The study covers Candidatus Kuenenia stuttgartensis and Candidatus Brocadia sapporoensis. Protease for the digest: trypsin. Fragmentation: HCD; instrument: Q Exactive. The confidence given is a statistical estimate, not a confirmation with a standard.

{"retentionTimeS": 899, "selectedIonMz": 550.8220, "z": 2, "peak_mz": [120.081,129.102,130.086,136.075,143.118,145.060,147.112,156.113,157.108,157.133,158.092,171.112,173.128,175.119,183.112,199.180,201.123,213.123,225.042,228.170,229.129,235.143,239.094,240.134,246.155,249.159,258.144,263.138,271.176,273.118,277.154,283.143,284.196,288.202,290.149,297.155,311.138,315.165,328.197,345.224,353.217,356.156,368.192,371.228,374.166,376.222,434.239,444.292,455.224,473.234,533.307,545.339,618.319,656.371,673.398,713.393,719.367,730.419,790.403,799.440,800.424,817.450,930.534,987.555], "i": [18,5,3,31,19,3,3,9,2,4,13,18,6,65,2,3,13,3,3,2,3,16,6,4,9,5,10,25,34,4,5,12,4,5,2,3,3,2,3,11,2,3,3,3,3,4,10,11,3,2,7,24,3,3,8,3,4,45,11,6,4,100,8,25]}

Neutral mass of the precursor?
In daltons, 1099.629, from (m/z − 1.00728) × 2.

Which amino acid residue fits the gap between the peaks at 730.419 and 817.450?
The observed gap, 87.031, agrees with the residue mass of serine (S), 87.032.

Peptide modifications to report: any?
No, none to report.

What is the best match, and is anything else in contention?
- LGISGQTVVAR - 0.99

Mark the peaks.
a2 (143.12) | internal SG (145.06) | y1-H2O (157.11) | y1-NH3 (158.09) | b2 (171.11) | internal IS-CO (173.13) | y1 (175.12) | internal IS-H2O (183.11) | internal IS (201.12) | y2-NH3 (229.13) | internal GIS-H2O (240.13) | y2 (246.16) | internal GIS (258.14) | internal SGQ (273.12) | b3 (284.20) | internal GISG (315.17) | y3-NH3 (328.20) | y3 (345.22) | b4-H2O (353.22) | b4 (371.23) | internal SGQT (374.17) | y4 (444.29) | y5 (545.34) | y6-NH3 (656.37) | y6 (673.40) | y7-NH3 (713.39) | y7 (730.42) | y8-H2O (799.44) | y8-NH3 (800.42) | y8 (817.45) | y9 (930.53) | y10 (987.56)

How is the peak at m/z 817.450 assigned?
The ion y8 accounts for m/z 817.450: the last 8 residues (SGQTVVAR), charge 1+.

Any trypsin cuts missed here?
There are none.

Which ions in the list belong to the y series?
y1, y2, y3, y4, y5, y6, y7, y8, y9 and y10.

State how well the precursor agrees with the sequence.
The m/z calculates to 550.8248, so the error is -5.0 ppm.